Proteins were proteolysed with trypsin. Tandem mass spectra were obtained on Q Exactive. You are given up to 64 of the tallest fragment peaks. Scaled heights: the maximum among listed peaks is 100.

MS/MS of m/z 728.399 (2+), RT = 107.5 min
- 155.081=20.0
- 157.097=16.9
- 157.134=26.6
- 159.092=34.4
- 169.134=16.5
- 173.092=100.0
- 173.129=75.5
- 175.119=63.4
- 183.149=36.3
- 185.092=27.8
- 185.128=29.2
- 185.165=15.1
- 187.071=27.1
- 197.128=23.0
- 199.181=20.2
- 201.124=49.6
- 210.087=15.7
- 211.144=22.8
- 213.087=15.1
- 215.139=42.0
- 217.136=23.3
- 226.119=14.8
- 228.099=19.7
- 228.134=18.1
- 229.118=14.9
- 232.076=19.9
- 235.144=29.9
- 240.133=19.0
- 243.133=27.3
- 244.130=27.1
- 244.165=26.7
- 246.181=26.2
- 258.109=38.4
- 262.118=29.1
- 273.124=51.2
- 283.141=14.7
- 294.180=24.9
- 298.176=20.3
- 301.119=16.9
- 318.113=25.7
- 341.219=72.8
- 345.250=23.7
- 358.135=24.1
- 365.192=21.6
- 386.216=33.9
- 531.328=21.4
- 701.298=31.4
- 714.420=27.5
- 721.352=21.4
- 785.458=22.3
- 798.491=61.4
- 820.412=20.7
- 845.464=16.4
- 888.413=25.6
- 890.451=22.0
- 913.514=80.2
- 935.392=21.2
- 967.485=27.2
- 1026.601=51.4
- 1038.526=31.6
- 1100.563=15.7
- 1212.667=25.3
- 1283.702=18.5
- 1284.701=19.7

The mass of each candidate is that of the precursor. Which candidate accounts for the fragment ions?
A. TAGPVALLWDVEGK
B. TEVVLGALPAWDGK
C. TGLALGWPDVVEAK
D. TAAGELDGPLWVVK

It is D, TAAGELDGPLWVVK.

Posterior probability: 0.99
Peak annotations: 246.181 is y(2), 345.250 is y(3), 531.328 is y(4), 798.491 is y(7), 913.514 is y(8), 1026.601 is y(9), 1212.667 is y(11), 1283.702 is y(12), 173.092 is b(2), 244.130 is b(3), 155.081 is b(2)-H2O, 226.119 is b(3)-H2O, 283.141 is b(4)-H2O, 258.109 is int(AGE), 159.092 is immonium W, 1284.701 is y(12) isotope